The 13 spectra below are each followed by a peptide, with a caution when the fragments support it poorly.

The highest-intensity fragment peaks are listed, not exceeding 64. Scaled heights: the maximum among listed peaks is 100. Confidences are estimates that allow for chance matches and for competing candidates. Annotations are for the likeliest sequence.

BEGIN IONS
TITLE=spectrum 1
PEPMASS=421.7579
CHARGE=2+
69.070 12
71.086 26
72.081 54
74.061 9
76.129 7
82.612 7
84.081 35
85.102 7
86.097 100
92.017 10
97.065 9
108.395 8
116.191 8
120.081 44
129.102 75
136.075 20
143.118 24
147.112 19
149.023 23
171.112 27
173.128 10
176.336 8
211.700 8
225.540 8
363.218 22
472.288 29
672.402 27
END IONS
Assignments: none
Assignment: unidentified

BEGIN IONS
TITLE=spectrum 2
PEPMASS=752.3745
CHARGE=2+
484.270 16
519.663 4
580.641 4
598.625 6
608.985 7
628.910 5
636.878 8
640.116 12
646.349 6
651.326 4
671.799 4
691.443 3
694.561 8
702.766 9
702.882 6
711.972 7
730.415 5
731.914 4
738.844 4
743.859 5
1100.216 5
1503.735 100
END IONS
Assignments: none
Assignment: none found

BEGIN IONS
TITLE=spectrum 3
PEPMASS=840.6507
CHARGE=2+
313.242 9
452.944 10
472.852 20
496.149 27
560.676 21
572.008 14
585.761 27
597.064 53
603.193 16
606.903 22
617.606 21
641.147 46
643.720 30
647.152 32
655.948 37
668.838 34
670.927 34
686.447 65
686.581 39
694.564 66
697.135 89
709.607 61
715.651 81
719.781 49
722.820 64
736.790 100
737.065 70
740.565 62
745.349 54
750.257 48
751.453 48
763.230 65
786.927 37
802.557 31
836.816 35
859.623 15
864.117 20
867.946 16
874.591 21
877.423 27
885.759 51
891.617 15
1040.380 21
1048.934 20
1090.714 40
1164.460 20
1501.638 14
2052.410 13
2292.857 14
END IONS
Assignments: none
Assignment: none found

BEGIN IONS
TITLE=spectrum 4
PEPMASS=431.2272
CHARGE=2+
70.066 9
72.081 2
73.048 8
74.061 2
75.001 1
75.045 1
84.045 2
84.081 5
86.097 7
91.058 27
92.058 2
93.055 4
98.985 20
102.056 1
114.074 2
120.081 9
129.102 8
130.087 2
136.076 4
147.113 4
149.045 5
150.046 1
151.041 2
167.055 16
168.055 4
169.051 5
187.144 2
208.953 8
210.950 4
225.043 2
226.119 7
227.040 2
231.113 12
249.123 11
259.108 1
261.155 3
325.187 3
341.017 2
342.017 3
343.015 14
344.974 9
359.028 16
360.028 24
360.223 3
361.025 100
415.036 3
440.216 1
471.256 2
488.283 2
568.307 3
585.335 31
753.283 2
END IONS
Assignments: 147.113 -> y1, 261.155 -> y2, 360.223 -> y3, 488.283 -> y4, 585.335 -> y5, 129.102 -> y1-H2O, 130.087 -> y1-NH3, 471.256 -> y4-NH3, 568.307 -> y5-NH3, 259.108 -> b2-H2O, 102.056 -> a1, 249.123 -> a2, 70.066 -> immonium P, 72.081 -> immonium V, 84.045 -> immonium E-H2O, 84.081 -> immonium K-NH3, 120.081 -> immonium F
Assignment: EFPQVNK
Certainty: very likely, 95%
Not ruled out: -
Modifications: none
Elemental formula: C39H60N10O12
Matched intensity: 23%
Bond coverage: 5 of 6
Order not fixed by the main ion series: E1-F2

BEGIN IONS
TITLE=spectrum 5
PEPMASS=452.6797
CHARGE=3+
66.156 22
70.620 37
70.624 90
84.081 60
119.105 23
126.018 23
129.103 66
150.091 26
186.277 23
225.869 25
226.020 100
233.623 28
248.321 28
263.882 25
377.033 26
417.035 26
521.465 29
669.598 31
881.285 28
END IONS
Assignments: none
Assignment: no reliable match

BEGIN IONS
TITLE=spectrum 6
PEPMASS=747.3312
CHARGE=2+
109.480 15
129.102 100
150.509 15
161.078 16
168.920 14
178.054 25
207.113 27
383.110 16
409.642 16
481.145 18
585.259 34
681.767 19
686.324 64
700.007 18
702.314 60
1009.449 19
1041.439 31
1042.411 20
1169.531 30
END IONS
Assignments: none
Assignment: no peptide assigned

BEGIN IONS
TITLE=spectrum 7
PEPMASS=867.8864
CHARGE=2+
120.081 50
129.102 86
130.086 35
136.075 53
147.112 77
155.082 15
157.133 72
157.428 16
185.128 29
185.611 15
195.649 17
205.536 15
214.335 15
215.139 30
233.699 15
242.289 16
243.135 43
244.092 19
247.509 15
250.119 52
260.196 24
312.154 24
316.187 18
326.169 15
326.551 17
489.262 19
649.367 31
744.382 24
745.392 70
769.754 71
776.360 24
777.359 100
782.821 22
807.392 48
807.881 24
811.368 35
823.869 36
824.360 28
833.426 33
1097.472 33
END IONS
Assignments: none
Assignment: not identified

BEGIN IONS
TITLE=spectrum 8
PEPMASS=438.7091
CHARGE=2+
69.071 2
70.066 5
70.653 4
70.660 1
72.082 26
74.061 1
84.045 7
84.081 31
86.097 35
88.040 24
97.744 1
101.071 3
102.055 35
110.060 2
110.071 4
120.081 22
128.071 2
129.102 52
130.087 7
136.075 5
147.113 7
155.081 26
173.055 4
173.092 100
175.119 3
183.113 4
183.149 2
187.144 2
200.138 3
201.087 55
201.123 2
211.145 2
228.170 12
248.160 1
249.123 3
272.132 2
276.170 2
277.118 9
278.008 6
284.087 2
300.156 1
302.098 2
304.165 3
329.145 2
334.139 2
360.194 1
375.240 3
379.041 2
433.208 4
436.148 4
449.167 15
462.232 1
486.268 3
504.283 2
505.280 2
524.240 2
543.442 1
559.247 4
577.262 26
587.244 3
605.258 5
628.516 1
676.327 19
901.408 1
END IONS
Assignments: none
Assignment: none found

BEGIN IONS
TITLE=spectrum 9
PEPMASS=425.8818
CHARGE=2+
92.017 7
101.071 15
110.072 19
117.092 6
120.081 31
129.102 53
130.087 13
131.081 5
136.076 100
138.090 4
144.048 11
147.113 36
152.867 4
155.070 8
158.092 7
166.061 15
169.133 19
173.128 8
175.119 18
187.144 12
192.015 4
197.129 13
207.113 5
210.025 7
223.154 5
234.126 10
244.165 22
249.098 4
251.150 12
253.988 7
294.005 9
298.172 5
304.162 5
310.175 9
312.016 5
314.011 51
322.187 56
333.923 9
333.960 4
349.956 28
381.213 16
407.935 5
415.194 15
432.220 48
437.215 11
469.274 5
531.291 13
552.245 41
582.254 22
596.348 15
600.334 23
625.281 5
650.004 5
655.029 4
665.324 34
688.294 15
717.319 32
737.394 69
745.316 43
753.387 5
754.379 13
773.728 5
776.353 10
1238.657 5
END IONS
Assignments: none
Assignment: no reliable match

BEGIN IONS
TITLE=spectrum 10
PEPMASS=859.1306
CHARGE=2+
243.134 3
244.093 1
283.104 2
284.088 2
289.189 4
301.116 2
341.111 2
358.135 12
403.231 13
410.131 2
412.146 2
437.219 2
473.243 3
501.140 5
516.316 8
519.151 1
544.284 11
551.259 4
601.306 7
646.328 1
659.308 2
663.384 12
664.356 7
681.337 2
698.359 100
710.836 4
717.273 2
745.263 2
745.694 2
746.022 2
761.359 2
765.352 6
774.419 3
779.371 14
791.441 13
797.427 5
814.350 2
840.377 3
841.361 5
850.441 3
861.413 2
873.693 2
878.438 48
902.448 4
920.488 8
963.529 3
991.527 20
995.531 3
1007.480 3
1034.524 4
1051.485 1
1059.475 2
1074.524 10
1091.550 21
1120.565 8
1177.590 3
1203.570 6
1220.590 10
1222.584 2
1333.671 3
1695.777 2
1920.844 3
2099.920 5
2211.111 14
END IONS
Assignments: none
Assignment: no reliable match

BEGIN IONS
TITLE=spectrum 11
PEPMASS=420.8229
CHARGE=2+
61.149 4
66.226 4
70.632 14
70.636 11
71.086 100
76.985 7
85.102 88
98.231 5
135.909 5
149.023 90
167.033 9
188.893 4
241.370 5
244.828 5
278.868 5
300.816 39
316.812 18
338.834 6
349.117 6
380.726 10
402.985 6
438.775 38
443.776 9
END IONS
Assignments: none
Assignment: unidentified

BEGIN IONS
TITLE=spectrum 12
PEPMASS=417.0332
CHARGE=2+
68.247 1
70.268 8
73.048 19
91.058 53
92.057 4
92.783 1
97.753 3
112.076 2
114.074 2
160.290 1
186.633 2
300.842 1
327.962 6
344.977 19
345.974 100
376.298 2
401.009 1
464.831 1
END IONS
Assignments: none
Assignment: none found

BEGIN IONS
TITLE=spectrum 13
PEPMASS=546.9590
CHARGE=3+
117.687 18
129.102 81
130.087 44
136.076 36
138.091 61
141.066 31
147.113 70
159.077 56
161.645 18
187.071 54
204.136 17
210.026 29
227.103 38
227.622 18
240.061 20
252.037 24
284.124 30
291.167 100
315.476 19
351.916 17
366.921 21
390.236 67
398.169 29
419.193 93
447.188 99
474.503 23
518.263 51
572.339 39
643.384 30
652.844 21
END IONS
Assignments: none
Assignment: unidentified

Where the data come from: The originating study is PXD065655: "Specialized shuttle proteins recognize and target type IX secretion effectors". The sample was obtained from Flavobacterium johnsoniae. Digest: trypsin. The experiment used Q Exactive Plus as its mass spectrometer. Fragment m/z values are singly charged equivalents where a charge could be assigned, and as recorded otherwise.